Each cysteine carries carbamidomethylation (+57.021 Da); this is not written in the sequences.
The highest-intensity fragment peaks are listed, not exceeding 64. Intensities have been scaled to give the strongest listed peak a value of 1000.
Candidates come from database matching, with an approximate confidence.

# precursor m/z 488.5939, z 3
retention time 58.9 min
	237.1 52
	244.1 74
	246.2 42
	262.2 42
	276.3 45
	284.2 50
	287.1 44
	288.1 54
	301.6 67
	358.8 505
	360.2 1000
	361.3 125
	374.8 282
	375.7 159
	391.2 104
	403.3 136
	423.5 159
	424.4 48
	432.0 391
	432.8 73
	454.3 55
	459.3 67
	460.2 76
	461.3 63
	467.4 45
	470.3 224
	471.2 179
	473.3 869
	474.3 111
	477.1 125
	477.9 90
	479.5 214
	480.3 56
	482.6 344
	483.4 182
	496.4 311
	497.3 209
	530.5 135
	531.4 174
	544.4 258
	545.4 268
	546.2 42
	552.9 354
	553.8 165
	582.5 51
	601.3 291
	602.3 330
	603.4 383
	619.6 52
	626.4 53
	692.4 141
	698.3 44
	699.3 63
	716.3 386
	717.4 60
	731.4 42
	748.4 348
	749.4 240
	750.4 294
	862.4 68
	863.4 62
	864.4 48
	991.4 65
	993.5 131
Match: VLM[+15.9949]QLFNEINAR
Confidence: firm, 99%
Chemical formula: C64H106N18O19S; Calculated mass: 1462.7602 Da; Matched intensity: 55%; Cleavages seen: 6 of 11; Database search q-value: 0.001; Neutral mass: 1462.760 Da; Order not fixed by the main ion series: V1-L2, M3-L5, I9-N10, A11-R12
Explained peaks: 360.2: y(3) or b(3); 473.3: y(4); 358.8: y(6)(2+); 432.0: b(7)(2+) or y(7)(2+); 716.3: y(6); 552.9: y(9)(2+) or b(9)(2+); 748.4: b(6); 482.6: parent-18(3+); 602.3: y(5); 496.4: b(8)(2+); 601.3: b(5); 374.8: b(6)(2+); 470.3: b(4)-18; 474.3: y(4)+i; 460.2: a(4); 862.4: b(7); 991.4: b(8); 717.4: y(6)+i; 626.4: y(10)(2+); 237.1: y(4)(2+); 246.2: y(2); 731.4: b(6)-17

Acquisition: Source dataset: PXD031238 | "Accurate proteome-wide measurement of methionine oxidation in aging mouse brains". The biological source of the sample is Mus musculus. Sample details: strain: C57BL/6; material: brain cortex. For digestion, trypsin was used. Instrument: Orbitrap Fusion Lumos, CID. Fragment tolerance: 0.5 m/z.